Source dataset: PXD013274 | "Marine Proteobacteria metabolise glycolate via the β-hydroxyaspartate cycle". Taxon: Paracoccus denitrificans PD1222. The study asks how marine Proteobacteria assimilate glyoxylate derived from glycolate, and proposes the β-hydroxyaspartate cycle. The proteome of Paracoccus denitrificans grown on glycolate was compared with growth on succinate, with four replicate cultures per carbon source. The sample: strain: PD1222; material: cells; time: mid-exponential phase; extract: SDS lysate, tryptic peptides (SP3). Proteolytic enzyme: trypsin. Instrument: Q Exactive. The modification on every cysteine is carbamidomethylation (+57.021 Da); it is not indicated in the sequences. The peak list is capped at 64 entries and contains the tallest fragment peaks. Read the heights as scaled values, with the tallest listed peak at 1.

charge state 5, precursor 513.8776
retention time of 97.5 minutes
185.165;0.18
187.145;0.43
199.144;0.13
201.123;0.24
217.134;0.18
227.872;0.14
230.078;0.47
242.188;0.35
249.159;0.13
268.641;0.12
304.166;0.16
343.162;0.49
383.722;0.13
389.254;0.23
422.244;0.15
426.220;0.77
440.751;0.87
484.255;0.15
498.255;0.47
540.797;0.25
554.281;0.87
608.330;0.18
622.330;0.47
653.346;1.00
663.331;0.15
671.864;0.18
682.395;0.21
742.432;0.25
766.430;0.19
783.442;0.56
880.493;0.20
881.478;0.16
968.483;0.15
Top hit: LKFPGSEHAIYITINDIVQGGHR
Probability correct: 90%
Mods: none
Chemical formula: C116H181N33O33
Monoisotopic mass: 2564.3500 Da
Mass error: +0.6 ppm
Matched intensity: 55%
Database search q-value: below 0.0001
Source protein: Vitamin B12-dependent ribonucleotide reductase (Pden_0951, A1B0L8)
Organism: Paracoccus denitrificans
Precursor neutral mass: 2564.352 Da
Fragment matches: 426.220 [y4], 554.281 [y5], 653.346 [y6], 766.430 [y7], 383.722 [y7++], 498.255 [y9++], 242.188 [b2], 389.254 [b3], 484.255 [b9++], 540.797 [b10++], 622.330 [b11++], 230.078 [internal-ND], 343.162 [internal-IND]